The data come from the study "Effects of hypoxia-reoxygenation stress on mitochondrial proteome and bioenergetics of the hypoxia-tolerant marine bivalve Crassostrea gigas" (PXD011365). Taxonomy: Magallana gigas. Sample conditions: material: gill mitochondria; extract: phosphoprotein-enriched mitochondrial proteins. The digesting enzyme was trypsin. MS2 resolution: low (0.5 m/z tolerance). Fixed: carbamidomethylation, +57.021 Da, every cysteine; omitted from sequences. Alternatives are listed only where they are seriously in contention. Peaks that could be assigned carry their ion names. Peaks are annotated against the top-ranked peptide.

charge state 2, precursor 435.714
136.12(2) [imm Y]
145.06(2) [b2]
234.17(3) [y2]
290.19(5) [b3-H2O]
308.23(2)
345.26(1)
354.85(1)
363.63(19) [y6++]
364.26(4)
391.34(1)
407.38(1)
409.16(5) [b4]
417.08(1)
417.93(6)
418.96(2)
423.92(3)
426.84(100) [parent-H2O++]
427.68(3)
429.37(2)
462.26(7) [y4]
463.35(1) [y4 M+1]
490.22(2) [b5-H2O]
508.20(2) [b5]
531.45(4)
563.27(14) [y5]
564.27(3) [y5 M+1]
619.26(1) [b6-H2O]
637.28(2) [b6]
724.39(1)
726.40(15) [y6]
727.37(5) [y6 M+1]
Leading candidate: GSYTVESK - 99%
Modifications: none | Chemical formula: C37H59N9O15 | Monoisotopic mass: 869.4131 Da | Matched intensity: 85%